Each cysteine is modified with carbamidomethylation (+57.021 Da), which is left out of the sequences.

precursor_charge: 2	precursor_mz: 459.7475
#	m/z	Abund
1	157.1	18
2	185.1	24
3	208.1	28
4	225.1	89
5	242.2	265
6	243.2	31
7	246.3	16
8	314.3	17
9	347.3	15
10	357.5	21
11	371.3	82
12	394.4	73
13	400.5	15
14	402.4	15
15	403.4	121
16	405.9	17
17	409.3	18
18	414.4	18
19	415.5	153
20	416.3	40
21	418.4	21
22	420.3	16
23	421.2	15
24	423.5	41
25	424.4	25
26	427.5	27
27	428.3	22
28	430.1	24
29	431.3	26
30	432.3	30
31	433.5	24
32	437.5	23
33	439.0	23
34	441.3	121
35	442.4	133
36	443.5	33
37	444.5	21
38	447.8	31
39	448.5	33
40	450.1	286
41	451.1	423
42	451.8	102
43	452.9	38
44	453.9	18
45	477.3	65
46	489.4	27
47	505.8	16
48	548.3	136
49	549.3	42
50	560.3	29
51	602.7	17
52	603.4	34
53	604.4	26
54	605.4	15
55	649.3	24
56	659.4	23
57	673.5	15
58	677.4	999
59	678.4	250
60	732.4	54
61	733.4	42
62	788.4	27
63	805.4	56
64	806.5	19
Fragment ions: [(477.3, "y5"), (548.3, "y6 +A"), (677.4, "y7 +E"), (805.4, "y8 +Q"), (403.4, "y8(2+)"), (242.2, "b2 +IQ"), (371.3, "b3 +E"), (442.4, "b4 +A"), (659.4, "y7-H2O"), (788.4, "y8-NH3"), (225.1, "b2-NH3"), (451.1, "precursor-H2O(2+)"), (443.5, "b4 iso1"), (549.3, "y6 iso1"), (678.4, "y7 iso1"), (806.5, "y8 iso1")]
Interpretation: IQEAGSSVK
Match probability: 99%
Close rivals: nothing close
Molecular formula: C38H67N11O15 | Calculated mass: 917.4818 Da | From protein: Carbonic anhydrase (CGI_10009059, K1QSG0) | Protein's organism: Magallana gigas | Neutral mass: 917.480 Da | Residues whose order the peaks leave open: G5-K9

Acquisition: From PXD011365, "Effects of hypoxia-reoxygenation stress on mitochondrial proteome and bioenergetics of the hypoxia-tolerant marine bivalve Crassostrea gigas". The sample material stems from Magallana gigas. The sample: material: gill mitochondria; extract: phosphoprotein-enriched mitochondrial proteins. Digestion of the proteins employed trypsin. Fragment tolerance: 0.5 m/z.